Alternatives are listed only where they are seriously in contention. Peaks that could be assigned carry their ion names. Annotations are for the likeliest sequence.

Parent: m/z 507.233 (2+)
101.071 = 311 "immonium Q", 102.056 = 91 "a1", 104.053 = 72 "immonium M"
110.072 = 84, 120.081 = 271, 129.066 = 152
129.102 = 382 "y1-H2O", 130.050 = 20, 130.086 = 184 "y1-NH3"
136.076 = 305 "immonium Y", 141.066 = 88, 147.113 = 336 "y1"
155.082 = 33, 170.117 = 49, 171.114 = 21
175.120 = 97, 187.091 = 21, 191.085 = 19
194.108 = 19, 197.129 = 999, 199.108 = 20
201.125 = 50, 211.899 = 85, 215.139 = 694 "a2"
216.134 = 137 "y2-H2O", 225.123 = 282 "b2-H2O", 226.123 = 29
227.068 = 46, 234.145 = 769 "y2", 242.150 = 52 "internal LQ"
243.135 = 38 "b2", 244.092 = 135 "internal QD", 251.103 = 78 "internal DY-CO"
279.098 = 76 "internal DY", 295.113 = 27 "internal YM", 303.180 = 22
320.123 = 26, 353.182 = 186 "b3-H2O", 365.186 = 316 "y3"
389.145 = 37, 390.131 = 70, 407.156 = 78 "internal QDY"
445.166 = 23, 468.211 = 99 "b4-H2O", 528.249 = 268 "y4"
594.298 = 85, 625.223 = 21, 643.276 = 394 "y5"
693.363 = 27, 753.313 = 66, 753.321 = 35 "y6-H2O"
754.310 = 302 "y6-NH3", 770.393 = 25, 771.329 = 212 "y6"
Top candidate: ELQDYMSK
Confidence: secure, 99%
Also possible: none found
Modifications: none | Molecular formula: C43H68N10O16S | Calculated mass: 1012.4535 Da | Explained intensity: 70% | Bonds covered: 6 of 7 | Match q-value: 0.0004 | From protein: Flagellar hook-associated protein 2 (fliD, P39738) | Residues: 55-62 | Order taken from the database: E1-L2

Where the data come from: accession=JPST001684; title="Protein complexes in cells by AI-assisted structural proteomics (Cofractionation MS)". The biological source of the sample is Bacillus subtilis subsp. subtilis str. 168. Experimental condition: strain: 168. Proteolytic enzyme: trypsin. Instrument of acquisition: Q Exactive.